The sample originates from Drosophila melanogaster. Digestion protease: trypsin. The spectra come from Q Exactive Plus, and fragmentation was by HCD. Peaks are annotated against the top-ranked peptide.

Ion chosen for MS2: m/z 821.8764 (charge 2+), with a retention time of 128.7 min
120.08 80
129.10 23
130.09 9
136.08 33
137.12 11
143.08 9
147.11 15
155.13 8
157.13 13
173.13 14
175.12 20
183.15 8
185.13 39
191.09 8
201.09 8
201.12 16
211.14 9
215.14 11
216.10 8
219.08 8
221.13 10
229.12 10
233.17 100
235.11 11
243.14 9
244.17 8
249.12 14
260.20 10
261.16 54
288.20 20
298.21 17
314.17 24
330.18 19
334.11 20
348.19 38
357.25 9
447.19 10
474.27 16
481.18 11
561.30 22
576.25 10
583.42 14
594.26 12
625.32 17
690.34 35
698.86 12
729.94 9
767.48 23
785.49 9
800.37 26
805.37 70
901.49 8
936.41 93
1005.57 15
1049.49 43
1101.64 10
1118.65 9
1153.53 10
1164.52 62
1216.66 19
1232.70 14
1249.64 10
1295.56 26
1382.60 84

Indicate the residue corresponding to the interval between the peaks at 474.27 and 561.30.
The match is serine (S): gap 87.03, residue mass 87.03.

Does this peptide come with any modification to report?
Nope.

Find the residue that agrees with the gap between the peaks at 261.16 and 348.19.
A gap of 87.03 fits serine (S), residue mass 87.03.

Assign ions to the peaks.
175.12 = y1 +R, 288.20 = y2 +I, 474.27 = y4 +GE, 561.30 = y5 +S, 690.34 = y6 +E, 805.37 = y7 +D, 936.41 = y8 +M, 1049.49 = y9 +L, 1164.52 = y10 +D, 1295.56 = y11 +M, 1382.60 = y12 +S, 261.16 = b2 +LF, 348.19 = b3 +S, 594.26 = b5 +MD, 330.18 = b3-H2O, 576.25 = b5-H2O, 233.17 = a2, 191.09 = int. SM-CO, 201.12 = int. DL-CO, 215.14 = int. EI-CO, 219.08 = int. SM, 229.12 = int. DL, 235.11 = int. FS, 243.14 = int. EI, 334.11 = int. SMD, 447.19 = int. SMDL, 481.18 = int. FSMD, 120.08 = imm(F)

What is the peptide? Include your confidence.
LFSMDLMDESGEIR (99%)

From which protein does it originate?
Replication protein A 70 kDa DNA-binding subunit (RPA1, Q24492), residues 203 to 216.

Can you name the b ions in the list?
b2, b3 and b5.

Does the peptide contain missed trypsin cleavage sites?
Zero missed sites.